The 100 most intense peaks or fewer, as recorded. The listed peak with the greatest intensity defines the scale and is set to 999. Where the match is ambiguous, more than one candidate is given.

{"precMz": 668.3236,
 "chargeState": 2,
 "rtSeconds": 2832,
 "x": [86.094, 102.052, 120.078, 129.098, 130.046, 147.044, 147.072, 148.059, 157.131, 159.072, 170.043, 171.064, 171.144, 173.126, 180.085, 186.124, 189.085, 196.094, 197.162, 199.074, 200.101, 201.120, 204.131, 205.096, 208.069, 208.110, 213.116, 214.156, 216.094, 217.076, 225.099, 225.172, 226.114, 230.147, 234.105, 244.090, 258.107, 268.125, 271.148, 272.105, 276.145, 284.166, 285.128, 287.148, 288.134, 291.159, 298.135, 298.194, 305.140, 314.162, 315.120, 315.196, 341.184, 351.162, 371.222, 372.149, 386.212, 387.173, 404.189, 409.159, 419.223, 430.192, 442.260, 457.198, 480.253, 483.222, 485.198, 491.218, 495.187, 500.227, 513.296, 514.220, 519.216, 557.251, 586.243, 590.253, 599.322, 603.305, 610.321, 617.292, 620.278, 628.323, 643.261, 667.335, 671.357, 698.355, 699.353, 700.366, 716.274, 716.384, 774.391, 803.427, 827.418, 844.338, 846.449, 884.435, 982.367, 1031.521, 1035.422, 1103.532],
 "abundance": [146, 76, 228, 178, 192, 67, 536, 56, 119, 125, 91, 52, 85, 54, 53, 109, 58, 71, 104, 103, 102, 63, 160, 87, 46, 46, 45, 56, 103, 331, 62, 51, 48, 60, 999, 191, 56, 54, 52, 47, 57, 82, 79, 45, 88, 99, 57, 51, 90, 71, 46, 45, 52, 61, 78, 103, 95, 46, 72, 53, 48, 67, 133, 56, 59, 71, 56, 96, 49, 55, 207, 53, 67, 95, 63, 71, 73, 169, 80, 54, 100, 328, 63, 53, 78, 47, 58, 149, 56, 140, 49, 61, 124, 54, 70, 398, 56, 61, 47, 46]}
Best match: KLEAADANAFASQ
Probability correct: 99%
Error: -10.5 ppm
Explained intensity: 41%
Cleavages seen: 9 of 12
Termini: one end was not made by the enzyme
Fragment assignments:
86.094 L/I immonium
102.052 E immonium
120.078 F immonium
130.046 y1-NH3
147.072 y1
216.094 y2-H2O
217.076 y2-NH3
234.105 y2
305.140 y3
341.184 b7-H2O^2
371.222 b3
372.149 int(ADAN)
404.189 int(ANAF)
442.260 b4
513.296 b5
610.321 b6-H2O
628.323 b6
699.353 b7
884.435 b9

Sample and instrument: Sample conditions: organism: Leptospira biflexa; strain: serovar Patoc strain Patoc 1 (Paris); fraction: gel section 4. Digestion enzyme: trypsin. Acquisition was done on Q Exactive.